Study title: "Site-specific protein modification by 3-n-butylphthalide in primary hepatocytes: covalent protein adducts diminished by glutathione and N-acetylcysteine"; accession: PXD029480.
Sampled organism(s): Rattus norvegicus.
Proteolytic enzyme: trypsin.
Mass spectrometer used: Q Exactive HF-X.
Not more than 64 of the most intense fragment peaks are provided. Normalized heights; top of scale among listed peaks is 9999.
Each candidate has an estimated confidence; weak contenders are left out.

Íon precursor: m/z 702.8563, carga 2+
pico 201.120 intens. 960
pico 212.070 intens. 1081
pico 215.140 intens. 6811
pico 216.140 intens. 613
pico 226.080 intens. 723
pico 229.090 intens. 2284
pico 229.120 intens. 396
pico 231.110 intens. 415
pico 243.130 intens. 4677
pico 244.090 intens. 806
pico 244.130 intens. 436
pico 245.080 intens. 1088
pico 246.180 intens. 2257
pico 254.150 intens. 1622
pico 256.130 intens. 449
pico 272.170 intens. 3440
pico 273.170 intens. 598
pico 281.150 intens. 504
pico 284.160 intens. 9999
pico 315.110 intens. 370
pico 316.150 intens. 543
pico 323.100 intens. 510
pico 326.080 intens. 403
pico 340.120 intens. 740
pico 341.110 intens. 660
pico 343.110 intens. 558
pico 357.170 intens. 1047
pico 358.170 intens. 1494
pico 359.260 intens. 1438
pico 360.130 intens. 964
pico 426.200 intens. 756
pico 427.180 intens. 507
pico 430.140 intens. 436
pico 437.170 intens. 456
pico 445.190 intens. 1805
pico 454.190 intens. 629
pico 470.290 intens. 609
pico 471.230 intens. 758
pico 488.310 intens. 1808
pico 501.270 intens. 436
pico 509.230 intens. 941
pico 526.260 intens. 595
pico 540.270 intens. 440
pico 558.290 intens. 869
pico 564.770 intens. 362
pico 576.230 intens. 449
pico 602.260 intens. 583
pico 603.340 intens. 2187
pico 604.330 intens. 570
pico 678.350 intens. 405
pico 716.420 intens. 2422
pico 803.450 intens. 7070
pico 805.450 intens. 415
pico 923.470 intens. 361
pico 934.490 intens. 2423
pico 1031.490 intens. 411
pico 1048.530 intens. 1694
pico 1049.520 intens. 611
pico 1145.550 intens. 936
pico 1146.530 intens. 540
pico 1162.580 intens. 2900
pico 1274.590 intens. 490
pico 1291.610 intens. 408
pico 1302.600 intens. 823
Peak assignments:
215.14 a2
226.08 internal EN-H2O
229.12 internal LD
243.13 b2
244.09 internal EN
246.18 y2
316.15 internal SLD
357.17 b3
359.26 y3
360.13 internal NNM
445.19 internal SLDE
454.19 b4-NH3
470.29 y4-H2O
488.31 y4
602.26 b5
603.34 y5
716.42 y6
803.45 y7
934.49 y8
1031.49 y9-NH3
1048.53 y9
1145.55 y10-NH3
1162.58 y10
1274.59 y11-NH3
1291.61 y11
Candidate peptides:
  LENNMSLDEIVK 0.99
PTMs: none; Chemical formula: C59H101N15O22S; Calculated monoisotopic mass: 1403.6966 Da; Error: +1.0 ppm; Bonds covered: 10 of 11; Peptide ends: one end was not made by the enzyme; Residues whose order the peaks leave open: V11-K12